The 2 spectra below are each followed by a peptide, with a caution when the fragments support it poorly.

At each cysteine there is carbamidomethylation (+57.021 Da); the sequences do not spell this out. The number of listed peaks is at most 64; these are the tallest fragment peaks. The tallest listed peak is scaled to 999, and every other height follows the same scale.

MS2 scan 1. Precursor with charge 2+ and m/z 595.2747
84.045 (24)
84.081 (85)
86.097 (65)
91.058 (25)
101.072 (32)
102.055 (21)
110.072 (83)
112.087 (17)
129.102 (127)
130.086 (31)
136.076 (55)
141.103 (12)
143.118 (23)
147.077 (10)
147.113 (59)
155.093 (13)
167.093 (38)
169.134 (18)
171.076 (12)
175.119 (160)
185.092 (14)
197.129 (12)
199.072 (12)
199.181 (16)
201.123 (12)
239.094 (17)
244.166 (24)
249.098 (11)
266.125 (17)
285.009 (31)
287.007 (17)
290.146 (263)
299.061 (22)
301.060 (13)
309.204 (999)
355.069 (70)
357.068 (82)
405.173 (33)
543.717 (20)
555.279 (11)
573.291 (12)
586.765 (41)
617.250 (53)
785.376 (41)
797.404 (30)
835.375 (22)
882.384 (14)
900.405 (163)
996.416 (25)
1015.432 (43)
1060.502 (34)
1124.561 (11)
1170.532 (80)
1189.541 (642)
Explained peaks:
ion	m/z
y1 +R	175.119
y2 +D	290.146
y3 +D	405.173
y5 +PD	617.250
y9	1060.502
b7	785.376
b8 +D	900.405
b9 +D	1015.432
b2-H2O	199.072
a1	102.055
precursor-NH3++	586.765
precursor	1189.541
imm E-H2O	84.045
imm L/I	86.097
imm R-NH3	112.087
Best hit: ESSLRPDDDR [0.99]
PTMs: none | Elemental formula: C46H76N16O21 | Calculated monoisotopic mass: 1188.5371 Da | Mass error: -1.9 ppm | Protein's organism: Mus musculus | Stretches of unproven order: S2-R5, P6-D7

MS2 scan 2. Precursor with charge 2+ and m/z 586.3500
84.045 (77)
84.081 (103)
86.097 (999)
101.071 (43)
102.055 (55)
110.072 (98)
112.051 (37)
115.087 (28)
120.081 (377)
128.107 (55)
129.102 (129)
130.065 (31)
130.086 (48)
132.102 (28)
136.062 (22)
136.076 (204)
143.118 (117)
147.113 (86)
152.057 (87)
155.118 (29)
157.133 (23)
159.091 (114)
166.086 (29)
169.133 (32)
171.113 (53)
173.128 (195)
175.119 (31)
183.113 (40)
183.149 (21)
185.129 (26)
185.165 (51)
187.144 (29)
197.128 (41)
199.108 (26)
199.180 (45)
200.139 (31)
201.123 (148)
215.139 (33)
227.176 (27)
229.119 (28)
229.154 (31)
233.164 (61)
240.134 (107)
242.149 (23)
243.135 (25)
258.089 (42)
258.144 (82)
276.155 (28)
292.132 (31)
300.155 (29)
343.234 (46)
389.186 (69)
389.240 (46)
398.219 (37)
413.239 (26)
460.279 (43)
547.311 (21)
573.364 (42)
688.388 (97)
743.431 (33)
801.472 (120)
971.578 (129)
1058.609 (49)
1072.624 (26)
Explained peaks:
ion	m/z
y1 +K	147.113
y2 +E	276.155
y3 +L	389.240
y4 +A	460.279
y5 +L	573.364
y6 +D	688.388
y7 +L	801.472
y9 +GL	971.578
y10 +T	1072.624
b2 +VT	201.123
b3 +G	258.144
y1-H2O	129.102
y1-NH3	130.086
b2-H2O	183.113
b3-H2O	240.134
a2	173.128
internal-GL-CO	143.118
internal-LA-CO	157.133
internal-GL	171.113
internal-LA	185.129
internal-LL-CO	199.180
internal-LE-CO	215.139
internal-LL	227.176
internal-LD	229.119
internal-LE	243.135
internal-DLA	300.155
internal-LDLA	413.239
imm E-H2O	84.045
imm K-NH3	84.081
imm L/I	86.097
imm E	102.055
Best hit: VTGLLDLALEK [0.75]; LSGLLDLALEK [0.10]

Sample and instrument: The origin of the sample is Mus musculus. Proteins were cut into peptides with trypsin. Instrument | timsTOF. Fragment peaks have been charge-reduced to 1+ wherever their charge could be determined.